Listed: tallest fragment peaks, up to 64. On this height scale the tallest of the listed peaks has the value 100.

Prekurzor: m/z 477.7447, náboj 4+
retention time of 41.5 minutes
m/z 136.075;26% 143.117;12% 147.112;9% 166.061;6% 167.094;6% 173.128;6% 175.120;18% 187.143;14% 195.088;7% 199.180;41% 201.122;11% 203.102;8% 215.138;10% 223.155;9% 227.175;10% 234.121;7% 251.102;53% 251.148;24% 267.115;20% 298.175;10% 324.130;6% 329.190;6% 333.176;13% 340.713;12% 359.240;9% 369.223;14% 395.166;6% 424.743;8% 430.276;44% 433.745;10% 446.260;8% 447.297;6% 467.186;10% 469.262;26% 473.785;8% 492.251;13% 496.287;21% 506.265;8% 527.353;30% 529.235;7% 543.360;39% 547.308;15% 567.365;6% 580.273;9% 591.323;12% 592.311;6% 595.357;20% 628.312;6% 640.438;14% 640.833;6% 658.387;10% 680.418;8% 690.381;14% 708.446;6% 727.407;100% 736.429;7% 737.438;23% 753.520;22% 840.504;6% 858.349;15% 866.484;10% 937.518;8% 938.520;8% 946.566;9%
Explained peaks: [(136.075, "imm. Y"), (175.120, "y1"), (251.102, "a2"), (324.130, "int EGH"), (340.713, "y6++"), (359.240, "y3"), (369.223, "y7++"), (395.166, "int AEGH"), (424.743, "y8-H2O++"), (430.276, "y4"), (433.745, "y8++"), (467.186, "int HVDD"), (469.262, "y9++"), (506.265, "y14+++"), (529.235, "b4"), (543.360, "y5"), (628.312, "b5"), (640.833, "y12++"), (680.418, "y6"), (737.438, "y7"), (866.484, "y8"), (937.518, "y9"), (938.520, "y9 isotope")]
First choice: DYLHVDDLAEGHIAALR
Match confidence: 99%
Elemental formula: C84H130N24O27; Calculated monoisotopic mass: 1906.9537 Da; Backbone bonds with an ion: 11 of 16; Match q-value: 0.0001; Taxon: Toxoplasma gondii; Precursor neutral mass: 1906.950 Da

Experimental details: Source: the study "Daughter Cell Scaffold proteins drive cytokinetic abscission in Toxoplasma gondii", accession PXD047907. This sample is of Toxoplasma gondii GT1 origin. The sample: material: tachyzoites. Enzymatic digestion was performed using trypsin. MS instrument: Q Exactive.